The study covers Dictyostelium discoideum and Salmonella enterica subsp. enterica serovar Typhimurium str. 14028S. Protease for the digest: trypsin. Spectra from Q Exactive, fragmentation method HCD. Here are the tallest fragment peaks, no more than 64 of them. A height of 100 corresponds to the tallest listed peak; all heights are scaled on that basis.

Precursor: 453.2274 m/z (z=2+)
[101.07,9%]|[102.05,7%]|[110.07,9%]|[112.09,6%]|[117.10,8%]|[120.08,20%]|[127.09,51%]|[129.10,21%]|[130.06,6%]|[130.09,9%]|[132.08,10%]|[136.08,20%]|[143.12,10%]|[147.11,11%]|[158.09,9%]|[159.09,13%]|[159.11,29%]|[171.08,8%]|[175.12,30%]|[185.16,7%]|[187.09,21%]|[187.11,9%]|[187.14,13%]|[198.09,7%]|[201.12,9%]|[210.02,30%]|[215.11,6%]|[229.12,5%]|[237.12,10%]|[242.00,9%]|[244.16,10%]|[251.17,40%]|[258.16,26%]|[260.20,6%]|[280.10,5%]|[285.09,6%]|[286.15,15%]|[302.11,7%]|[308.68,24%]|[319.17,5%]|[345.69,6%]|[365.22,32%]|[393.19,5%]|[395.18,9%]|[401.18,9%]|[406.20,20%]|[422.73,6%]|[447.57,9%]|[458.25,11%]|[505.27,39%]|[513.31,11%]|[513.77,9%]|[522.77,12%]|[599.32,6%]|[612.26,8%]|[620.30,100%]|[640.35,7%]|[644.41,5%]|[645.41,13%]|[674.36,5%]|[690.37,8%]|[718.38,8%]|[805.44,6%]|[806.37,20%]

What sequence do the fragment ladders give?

From precursor m/z 453.2274 and charge 2+, the neutral mass comes to 904.440 Da.

y ions read from the C-terminal end; the starting point is water plus a proton (19.018):
y1 175.12: +156.10 = R
y3 319.17: +144.05 = perhaps G + S (order unknown)
y4 406.20: +87.03 = S
y5 505.27: +99.07 = V
y6 620.30: +115.03 = D
y7 806.37: +186.07 = W
Final y -> MH+: 99.08 = V

b ions, from the N-terminus, starting at a proton (1.007):
b2 286.15: +285.14 = perhaps E + R, or V + W (order unknown)
b3 401.18: +115.03 = D

Combined: VWDVS[gap 144.05]R. These steps give only the mass of each gap.

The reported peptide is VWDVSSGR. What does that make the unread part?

Gap 144.05 -> SG (144.053)
The peptide's calculated mass is 904.440 Da.

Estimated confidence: very high
Peak assignments: 175.12 -> y1, 319.17 -> y3, 406.20 -> y4, 505.27 -> y5, 620.30 -> y6, 806.37 -> y7, 286.15 -> b2, 401.18 -> b3, 158.09 -> y1-17, 215.11 -> y2-17, 395.18 -> y7-17^2, 258.16 -> a2, 112.09 -> R-17 immonium, 159.09 -> W immonium